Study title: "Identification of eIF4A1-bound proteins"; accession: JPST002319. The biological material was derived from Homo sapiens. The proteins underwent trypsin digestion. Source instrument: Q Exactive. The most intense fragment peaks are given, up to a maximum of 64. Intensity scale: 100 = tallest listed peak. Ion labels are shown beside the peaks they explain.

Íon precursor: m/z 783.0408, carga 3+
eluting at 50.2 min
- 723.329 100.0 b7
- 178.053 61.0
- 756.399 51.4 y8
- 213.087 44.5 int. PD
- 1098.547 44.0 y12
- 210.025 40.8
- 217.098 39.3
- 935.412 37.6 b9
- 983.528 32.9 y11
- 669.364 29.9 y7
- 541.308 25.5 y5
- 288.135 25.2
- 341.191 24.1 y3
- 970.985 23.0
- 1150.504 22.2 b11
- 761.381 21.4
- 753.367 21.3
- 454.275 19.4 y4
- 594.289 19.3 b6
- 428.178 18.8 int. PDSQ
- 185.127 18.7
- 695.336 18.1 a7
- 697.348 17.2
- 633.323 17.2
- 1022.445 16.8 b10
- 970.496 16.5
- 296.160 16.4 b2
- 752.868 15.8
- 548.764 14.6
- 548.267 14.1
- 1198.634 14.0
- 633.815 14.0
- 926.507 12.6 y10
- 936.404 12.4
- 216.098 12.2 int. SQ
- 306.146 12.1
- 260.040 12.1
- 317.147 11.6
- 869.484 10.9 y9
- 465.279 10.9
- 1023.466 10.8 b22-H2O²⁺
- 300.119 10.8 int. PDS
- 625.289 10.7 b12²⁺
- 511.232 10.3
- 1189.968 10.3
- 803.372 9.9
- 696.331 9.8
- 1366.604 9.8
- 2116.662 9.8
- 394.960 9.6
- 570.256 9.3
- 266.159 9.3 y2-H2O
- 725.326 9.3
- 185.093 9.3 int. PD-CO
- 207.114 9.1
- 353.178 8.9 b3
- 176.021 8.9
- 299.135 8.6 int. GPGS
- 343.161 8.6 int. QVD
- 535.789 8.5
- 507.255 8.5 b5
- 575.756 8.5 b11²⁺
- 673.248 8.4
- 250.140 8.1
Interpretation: R[Label:13C(6)15N(4)]EGPGSEPDSQVDGGLSGASLGEK[Label:13C(6)15N(2)]
Conf.: almost certain, 99%
PTMs: a heavy SILAC label on R1 and a heavy SILAC label on K24
Intensity explained: 54%
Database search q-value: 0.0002
Species: Homo sapiens
Observed mass: 2346.101 Da